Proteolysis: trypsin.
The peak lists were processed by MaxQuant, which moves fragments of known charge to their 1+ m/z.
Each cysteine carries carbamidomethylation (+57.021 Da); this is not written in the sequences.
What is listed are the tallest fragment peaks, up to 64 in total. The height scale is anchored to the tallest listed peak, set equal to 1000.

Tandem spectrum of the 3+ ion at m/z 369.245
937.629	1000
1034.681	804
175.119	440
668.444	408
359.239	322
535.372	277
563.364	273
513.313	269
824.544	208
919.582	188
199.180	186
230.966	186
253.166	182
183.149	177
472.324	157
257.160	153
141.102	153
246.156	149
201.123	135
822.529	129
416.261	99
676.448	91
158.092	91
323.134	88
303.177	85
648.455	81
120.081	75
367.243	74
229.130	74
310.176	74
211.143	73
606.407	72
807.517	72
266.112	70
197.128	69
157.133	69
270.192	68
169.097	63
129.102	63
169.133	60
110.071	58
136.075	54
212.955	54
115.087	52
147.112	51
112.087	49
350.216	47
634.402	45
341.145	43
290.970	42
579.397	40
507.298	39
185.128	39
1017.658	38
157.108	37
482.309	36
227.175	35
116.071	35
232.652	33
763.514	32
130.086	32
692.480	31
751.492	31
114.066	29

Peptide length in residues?
Residue count: 10.

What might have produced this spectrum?
APLRPVIIAR (prob. 99%)

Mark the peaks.
937.629: y8; 1034.681: y9; 175.119: y1; 668.444: y6; 359.239: y3; 563.364: PLRPV internal; 824.544: y7; 199.180: II-CO internal; 183.149: PL-CO internal; 472.324: y4; 141.102: a2; 246.156: y2; 676.448: PLRPVI internal; 158.092: y1-NH3; 367.243: PLR internal; 229.130: y2-NH3; 211.143: PL internal; 606.407: a6; 807.517: y7-NH3; 197.128: PV internal; 157.133: IA-CO internal; 270.192: LR internal; 169.097: b2; 169.133: PV-CO internal; 112.087: imm R-NH3; 634.402: b6; 185.128: IA internal; 1017.658: y9-NH3; 157.108: y1-H2O; 227.175: II internal

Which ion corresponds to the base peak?
It is y8 at m/z 937.629: the last 8 residues (LRPVIIAR), charge 1+.

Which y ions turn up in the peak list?
y1, y2, y3, y4, y6, y7, y8 and y9.